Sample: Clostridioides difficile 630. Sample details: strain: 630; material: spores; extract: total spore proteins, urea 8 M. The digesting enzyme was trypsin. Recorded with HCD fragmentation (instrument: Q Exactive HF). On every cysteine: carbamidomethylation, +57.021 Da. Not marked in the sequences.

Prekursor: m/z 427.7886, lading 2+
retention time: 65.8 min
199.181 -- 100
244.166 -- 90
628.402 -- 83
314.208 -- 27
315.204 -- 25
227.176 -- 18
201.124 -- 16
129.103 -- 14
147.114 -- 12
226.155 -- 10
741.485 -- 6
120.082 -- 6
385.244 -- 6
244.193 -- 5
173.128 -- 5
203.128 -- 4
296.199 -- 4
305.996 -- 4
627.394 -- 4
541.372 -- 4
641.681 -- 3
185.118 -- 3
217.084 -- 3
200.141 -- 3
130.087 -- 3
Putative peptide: LISLLAPK
Est. probability: 99%
Share of listed intensity explained: 92% | Cleavages seen: 6 of 7 | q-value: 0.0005 | Protein: Transglutaminase-like domain-containing protein (CD630_25070, Q182J5) | Location: 108-115 | Protein's organism: Clostridioides difficile | Measured neutral mass: 853.563 Da | Order not fixed by the main ion series: none
Assignments: 199.18 a2; 244.17 y2; 628.40 y6; 314.21 b3; 315.20 y3; 227.18 b2; 201.12 internal-IS; 129.10 y1-H2O; 147.11 y1; 226.16 y2-H2O; 741.49 y7; 385.24 internal-SLLA; 173.13 internal-IS-CO; 296.20 b3-H2O; 541.37 y5; 130.09 y1-NH3